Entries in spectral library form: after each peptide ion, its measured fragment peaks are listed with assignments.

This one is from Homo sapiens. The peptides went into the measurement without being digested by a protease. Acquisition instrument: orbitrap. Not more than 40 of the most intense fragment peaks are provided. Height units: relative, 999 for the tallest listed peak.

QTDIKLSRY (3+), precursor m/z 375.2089
[1123.638, 239]
[894.505, 39] "y7"
[666.395, 383] "y5"
[649.365, 69] "y5-NH3"
[538.299, 885] "y4"
[503.329, 40]
[499.301, 112]
[440.213, 40] "b4-H2O"
[425.215, 433] "y3"
[413.204, 38]
[390.242, 44] "y6^2"
[357.222, 30] "internal LSR"
[333.700, 64] "y5^2"
[327.130, 253] "b3-H2O"
[310.105, 36]
[309.120, 71]
[262.151, 51]
[242.186, 43] "internal IK"
[227.115, 40]
[218.890, 36]
[213.087, 42] "b2-NH3"
[201.124, 157] "internal LS"
[197.165, 36]
[195.077, 122]
[185.093, 95]
[184.108, 32]
[182.082, 70] "y1"
[167.082, 38]
[165.054, 58]
[140.071, 157]
[136.076, 333] "immonium Y"
[129.103, 999]
[120.081, 147]
[119.050, 32]
[110.072, 47]
[101.072, 59] "a1"
[88.040, 88] "immonium D"
[86.097, 838] "immonium L/I"
[84.082, 368] "immonium K-NH3"
[84.045, 247] "immonium Q-NH3"
Probability correct: 0.99

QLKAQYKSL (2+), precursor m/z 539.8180
[1078.647, 134]
[1060.610, 201]
[947.545, 66] "b8"
[893.496, 46]
[843.475, 68] "b7-NH3"
[842.486, 161] "b7-H2O"
[837.487, 122] "y7"
[833.458, 55]
[732.411, 49] "b6"
[715.386, 110] "b6-NH3"
[714.395, 78] "b6-H2O"
[709.392, 60] "y6"
[619.359, 68]
[552.318, 61] "b5-NH3"
[491.263, 64] "internal KAQY"
[465.762, 60] "b8-NH3^2"
[465.265, 46] "b8-H2O^2"
[424.256, 54] "b4-NH3"
[406.245, 46]
[347.230, 59] "y3"
[341.222, 45]
[292.166, 111] "internal YK"
[224.140, 89] "b2-H2O"
[219.134, 215] "y2"
[217.137, 88]
[214.156, 140] "a2"
[201.124, 63] "y2-H2O"
[200.104, 59] "internal AQ"
[197.129, 93]
[196.145, 109]
[173.129, 74]
[136.076, 142] "immonium Y"
[132.102, 86] "y1"
[129.102, 999]
[110.072, 84]
[104.053, 55]
[101.071, 47] "a1"
[86.097, 165] "immonium L/I"
[84.081, 335] "immonium K-NH3"
[84.045, 47] "immonium Q-NH3"
Probability correct: 0.99

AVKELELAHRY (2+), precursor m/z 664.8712
[1265.429, 132]
[1166.361, 103]
[1158.632, 363] "y9"
[1102.366, 155]
[1030.530, 304] "y8"
[1019.323, 572]
[1001.311, 225]
[987.450, 307]
[966.471, 130]
[965.458, 111]
[901.488, 308] "y7"
[890.285, 223]
[838.251, 139]
[788.403, 170] "y6"
[775.259, 248]
[750.375, 113]
[688.222, 77]
[659.363, 136] "y5"
[635.350, 123]
[548.320, 54]
[546.279, 115] "y4"
[541.155, 146]
[477.178, 70]
[475.240, 71] "y3"
[428.257, 77]
[360.079, 55]
[338.181, 54] "y2"
[319.141, 369]
[311.106, 267]
[277.086, 56]
[247.108, 250]
[230.082, 908]
[219.113, 209]
[216.099, 51]
[168.059, 63]
[143.118, 90] "a2"
[136.076, 999] "immonium Y"
[129.103, 559]
[120.081, 50]
[110.072, 213] "immonium H"
Probability correct: 0.99

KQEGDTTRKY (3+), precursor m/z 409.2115
[1080.485, 151] "y9-NH3"
[1079.532, 163]
[969.458, 51] "y8"
[951.450, 63] "y8-H2O"
[934.462, 45]
[840.419, 325] "y7"
[788.372, 60]
[783.400, 31] "y6"
[770.391, 35]
[668.372, 471] "y5"
[659.341, 33]
[567.328, 376] "y4"
[558.251, 118] "b5"
[541.213, 38]
[540.242, 49] "b5-H2O"
[487.301, 91] "internal TTRK"
[466.275, 82] "y3"
[420.710, 55] "y7^2"
[412.145, 67]
[310.177, 37] "y2"
[258.108, 39] "internal QE"
[241.082, 96]
[240.135, 141] "b2-NH3"
[240.097, 33] "internal QE-H2O"
[230.114, 62] "internal QE-CO"
[222.124, 36]
[220.318, 42]
[213.087, 40]
[212.140, 35]
[182.082, 254] "y1"
[165.055, 144]
[136.076, 999] "immonium Y"
[129.103, 802]
[129.066, 35]
[119.049, 33]
[112.077, 71]
[110.072, 63]
[102.056, 55] "immonium E"
[101.108, 32] "a1"
[101.072, 118] "immonium Q"
Probability correct: 0.99